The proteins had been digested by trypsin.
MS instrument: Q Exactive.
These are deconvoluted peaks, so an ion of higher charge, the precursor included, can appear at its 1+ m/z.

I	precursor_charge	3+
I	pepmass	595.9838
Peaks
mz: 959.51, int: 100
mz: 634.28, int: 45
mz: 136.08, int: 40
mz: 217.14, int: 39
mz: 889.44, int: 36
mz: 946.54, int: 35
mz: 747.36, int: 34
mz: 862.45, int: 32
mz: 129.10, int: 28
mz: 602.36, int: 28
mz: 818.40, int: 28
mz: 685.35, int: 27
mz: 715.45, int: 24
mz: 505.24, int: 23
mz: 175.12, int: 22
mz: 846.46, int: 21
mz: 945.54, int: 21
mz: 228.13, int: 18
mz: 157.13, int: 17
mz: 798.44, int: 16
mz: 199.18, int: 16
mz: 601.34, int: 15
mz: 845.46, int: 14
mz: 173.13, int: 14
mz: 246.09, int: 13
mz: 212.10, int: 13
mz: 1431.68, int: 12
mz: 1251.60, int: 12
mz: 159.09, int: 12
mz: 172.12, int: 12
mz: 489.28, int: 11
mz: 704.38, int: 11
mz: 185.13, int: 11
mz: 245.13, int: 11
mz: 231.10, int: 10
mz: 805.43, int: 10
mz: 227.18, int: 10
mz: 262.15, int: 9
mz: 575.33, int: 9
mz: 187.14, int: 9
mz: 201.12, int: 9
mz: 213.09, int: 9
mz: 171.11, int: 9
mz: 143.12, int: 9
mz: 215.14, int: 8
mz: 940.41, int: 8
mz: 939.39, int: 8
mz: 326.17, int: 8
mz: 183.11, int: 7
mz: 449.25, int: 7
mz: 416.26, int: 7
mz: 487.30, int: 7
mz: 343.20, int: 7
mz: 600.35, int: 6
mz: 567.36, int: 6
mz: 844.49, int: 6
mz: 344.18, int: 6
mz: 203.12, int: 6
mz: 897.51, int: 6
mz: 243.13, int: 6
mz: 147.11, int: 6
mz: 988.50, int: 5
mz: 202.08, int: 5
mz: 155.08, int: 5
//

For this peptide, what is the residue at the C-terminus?
Arginine (R).

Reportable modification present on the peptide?
Nope.

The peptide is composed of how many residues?
Length: 17 residues.

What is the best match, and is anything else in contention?
IIAQSGDIVAAIENESR
Certainty: firm
Could also be: none

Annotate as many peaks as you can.
y(5) 634.28
y(8) 889.44
y(6) 747.36
y(7) 818.40
b(7) 685.35
y(4) 505.24
y(1) 175.12
b(8) 798.44
a(2) 199.18
b(2) 227.18
y(2) 262.15
b(9) 897.51
y(9) 988.50